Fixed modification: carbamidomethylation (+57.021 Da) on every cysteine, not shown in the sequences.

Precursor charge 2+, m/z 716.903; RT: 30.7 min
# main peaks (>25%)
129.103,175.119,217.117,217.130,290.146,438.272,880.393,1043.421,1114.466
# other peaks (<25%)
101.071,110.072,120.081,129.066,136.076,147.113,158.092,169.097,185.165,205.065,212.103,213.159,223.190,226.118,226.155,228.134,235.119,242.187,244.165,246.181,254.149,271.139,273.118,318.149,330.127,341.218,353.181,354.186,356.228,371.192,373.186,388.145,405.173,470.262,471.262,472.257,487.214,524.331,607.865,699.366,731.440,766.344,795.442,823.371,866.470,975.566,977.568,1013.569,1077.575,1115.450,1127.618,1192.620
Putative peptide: LKNPNAPM(ox)LPPPK - very likely
PTMs: oxidation on M8; Molecular formula: C65H109N17O17S; Intensity explained: 20%; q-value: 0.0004; Organism: Homo sapiens; Neutral mass: 1431.791 Da; Order taken from the database: L1-K2, P4-A6, P7-L9
Marked peaks: 147.11 y1 +K, 244.17 y2 +P, 341.22 y3 +P, 438.27 y4 +P, 795.44 y7 +PM(ox)L, 1077.58 y10 +PNA, 242.19 b2 +LK, 356.23 b3 +N, 129.10 y1-H2O, 226.16 y2-H2O, 731.44 y7-CH4SO, 1127.62 y11-CH4SO

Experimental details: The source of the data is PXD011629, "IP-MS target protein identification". Experimental condition: material: SDS-PAGE gel band of immunoprecipitate; treatment: immunoprecipitation with monoclonal antibody; extract: antibody pull-down, in-gel digest. The protein sample was treated with trypsin for digestion. Ions fragmented via HCD.